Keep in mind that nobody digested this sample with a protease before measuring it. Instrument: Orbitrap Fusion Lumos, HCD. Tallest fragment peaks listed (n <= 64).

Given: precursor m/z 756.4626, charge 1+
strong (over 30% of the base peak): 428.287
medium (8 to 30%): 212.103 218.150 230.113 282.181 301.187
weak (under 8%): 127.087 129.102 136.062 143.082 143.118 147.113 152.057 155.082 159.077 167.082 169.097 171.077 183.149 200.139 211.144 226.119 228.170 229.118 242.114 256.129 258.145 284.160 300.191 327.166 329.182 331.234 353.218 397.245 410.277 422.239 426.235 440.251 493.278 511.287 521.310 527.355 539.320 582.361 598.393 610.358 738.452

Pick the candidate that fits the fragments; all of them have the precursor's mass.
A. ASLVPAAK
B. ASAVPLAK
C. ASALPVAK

It's B: ASAVPLAK. Series b and y, matched ions: 6 for A, 12 for B and 9 for C.

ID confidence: near certain
Peak identities: 129.102 y1-H2O, 147.113 y1, 159.077 b2, 183.149 int. PL-CO, 200.139 y2-H2O, 211.144 int. PL, 218.150 y2, 230.113 b3, 258.145 int. SAV, 282.181 int. PLA, 301.187 a4, 329.182 b4, 331.234 y3, 410.277 y4-H2O, 426.235 b5, 428.287 y4, 521.310 b6-H2O, 527.355 y5, 539.320 b6, 582.361 a7, 598.393 y6, 610.358 b7, 738.452 prec-H2O